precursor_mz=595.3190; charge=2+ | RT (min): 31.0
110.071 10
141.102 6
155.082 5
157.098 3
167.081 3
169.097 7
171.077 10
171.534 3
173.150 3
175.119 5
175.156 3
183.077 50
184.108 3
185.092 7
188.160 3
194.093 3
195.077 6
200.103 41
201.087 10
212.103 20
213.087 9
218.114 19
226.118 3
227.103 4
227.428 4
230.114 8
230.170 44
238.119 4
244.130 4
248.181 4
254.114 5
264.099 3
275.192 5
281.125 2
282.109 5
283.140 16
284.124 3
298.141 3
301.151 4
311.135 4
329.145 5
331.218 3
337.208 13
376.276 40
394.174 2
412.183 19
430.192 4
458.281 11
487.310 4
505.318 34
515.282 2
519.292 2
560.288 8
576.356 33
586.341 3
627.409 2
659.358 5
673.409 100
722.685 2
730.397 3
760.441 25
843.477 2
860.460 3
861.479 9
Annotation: 376.276 y1 +K[TMT6plex] | 505.318 y2 +E | 576.356 y3 +A | 673.409 y4 +P | 337.208 y4++ | 760.441 y5 +S | 201.087 b2 +[Acetyl]-SA | 329.145 b3 +Q | 430.192 b4 +T | 487.310 y2-H2O | 843.477 y6-H2O | 183.077 b2-H2O | 311.135 b3-H2O | 412.183 b4-H2O | 301.151 a3 | 141.102 PA-CO internal | 157.098 SP-CO internal | 167.081 SP-H2O internal | 169.097 PA internal | 185.092 SP internal | 200.103 AQ internal | 212.103 QT-H2O internal | 230.114 QT internal | 298.141 PAE internal | 230.170 whole tag
Sequence: [Acetyl]-SAQTSPAEK[TMT6plex]
Certainty: 0.99
PTMs: acetylation on the N-terminus and a TMT 6/10/11-plex tag on K9 | Elemental formula: C47[13C]4H85N12[15N]O19 | Calculated monoisotopic mass: 1188.6189 Da | Precursor mass error: +3.8 ppm | Cleavages seen: 7 of 8 | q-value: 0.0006 | Protein match: Zinc finger FYVE domain-containing protein 1 (ZFYVE1, Q9HBF4) | Position in protein: 2-10 | Taxon: Homo sapiens | Order not fixed by the main ion series: S1-A2

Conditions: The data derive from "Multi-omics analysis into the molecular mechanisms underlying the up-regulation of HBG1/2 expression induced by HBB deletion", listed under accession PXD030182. The specimen is from Homo sapiens. Sample details: strain: HUDEP2; material: cells; mixed conditions: wild type and HBB knockout. Proteins were digested with trypsin. Instrument used: LTQ Orbitrap. Fragmentation used: HCD.